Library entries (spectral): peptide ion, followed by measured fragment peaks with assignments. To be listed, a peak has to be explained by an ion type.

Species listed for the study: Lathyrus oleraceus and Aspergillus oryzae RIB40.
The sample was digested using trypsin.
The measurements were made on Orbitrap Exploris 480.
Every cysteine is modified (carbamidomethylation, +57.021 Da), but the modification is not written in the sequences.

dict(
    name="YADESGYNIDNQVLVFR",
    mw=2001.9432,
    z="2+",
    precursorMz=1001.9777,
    ms2=[(120.081, 3, "imm(F)"), (136.076, 52, "imm(Y)"), (175.119, 21, "y1"), (187.072, 5, "internal AD"), (207.113, 22, "a2"), (217.082, 5, "internal ES"), (235.107, 17, "b2"), (245.077, 18, "internal DE"), (308.124, 4, "internal SGY"), (314.100, 5, "internal DES-H2O"), (316.114, 8, "internal ADE"), (322.187, 52, "y2"), (332.109, 12, "internal DES"), (350.135, 31, "b3"), (389.129, 3, "internal DESG"), (403.146, 4, "internal ADES"), (421.256, 43, "y3"), (437.166, 4, "internal ESGY"), (451.184, 7, "a4"), (479.176, 12, "b4"), (534.340, 45, "y4"), (548.200, 5, "b5-H2O"), (566.209, 6, "b5"), (595.236, 6, "a6"), (605.221, 6, "b6-H2O"), (623.233, 8, "b6"), (633.410, 23, "y5"), (758.300, 6, "a7"), (761.467, 14, "y6"), (768.285, 4, "b7-H2O"), (786.291, 8, "b7"), (875.514, 36, "y7"), (900.341, 7, "b8"), (990.538, 100, "y8"), (1013.420, 8, "b9"), (1103.621, 53, "y9"), (1200.630, 9, "y10-NH3"), (1217.666, 94, "y10"), (1380.728, 35, "y11"), (1437.751, 69, "y12"), (1507.751, 7, "y13-NH3"), (1524.785, 54, "y13"), (1636.796, 4, "y14-NH3"), (1768.838, 10, "y15")]
)
Match confidence: 99%

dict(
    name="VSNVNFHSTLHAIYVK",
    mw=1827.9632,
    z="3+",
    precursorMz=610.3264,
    ms2=[(120.081, 30, "imm(F)"), (129.103, 38, "y1-H2O"), (130.087, 38, "y1-NH3"), (136.076, 24, "imm(Y)"), (147.113, 58, "y1"), (159.113, 80, "a2"), (187.108, 57, "b2"), (246.183, 20, "y2"), (283.140, 20, "b3-H2O"), (301.154, 29, "b3"), (409.245, 49, "y3"), (584.827, 25, "y10^2"), (593.373, 23, "y5"), (658.364, 30, "y11^2"), (715.388, 56, "y12^2"), (764.922, 19, "y13^2"), (765.419, 23, "y13^2+i"), (821.942, 33, "y14^2"), (822.444, 38, "y14^2+i"), (843.501, 19, "y7"), (856.943, 25, "y15-NH3^2"), (865.452, 100, "y15^2"), (1031.599, 46, "y9"), (1168.645, 33, "y10")]
)
Match confidence: 99%